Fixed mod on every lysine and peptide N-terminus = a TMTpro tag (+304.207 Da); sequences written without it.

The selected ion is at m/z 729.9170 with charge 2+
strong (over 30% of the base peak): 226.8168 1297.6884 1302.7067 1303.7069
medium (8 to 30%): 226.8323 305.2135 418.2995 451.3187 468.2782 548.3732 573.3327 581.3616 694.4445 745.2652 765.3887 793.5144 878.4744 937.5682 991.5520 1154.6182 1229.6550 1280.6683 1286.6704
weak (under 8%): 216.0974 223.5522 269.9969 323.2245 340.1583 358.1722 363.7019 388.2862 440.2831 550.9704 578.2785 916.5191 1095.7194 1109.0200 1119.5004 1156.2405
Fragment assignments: y_7 at 765.3887, y_8 at 878.4744, y_9 at 991.5520, b_1 at 468.2782, b_2 at 581.3616, b_3 at 694.4445, b_4 at 793.5144, b_6 at 937.5682, y_3-17 at 358.1722, a_1 at 440.2831, intact tag at 305.2135
Top hit: YIIVSGFAER
Certainty: firm
PTMs: only the fixed ones
Elemental formula: C62[13C]7H108N14[15N]2O18
Calculated monoisotopic mass: 1457.8203 Da
Matched intensity: 25%
Bonds covered: 5 of 9
From protein: Outer membrane protein (Bd2767, Q6MJK8)
Taxon: Bdellovibrio bacteriovorus
Precursor neutral mass: 1457.819 Da
Stretches of unproven order: S5-G6, F7-R10

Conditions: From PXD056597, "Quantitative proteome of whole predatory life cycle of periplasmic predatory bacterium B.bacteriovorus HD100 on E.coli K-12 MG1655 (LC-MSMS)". In terms of species, the sample is from Bdellovibrio bacteriovorus HD100. Sample details: strain: HD100 and K-12 MG1655; material: cell pellet; genotype: wild type; medium: Ca/HEPES buffer. The proteins underwent trypsin digestion. Instrument | Orbitrap Fusion Lumos.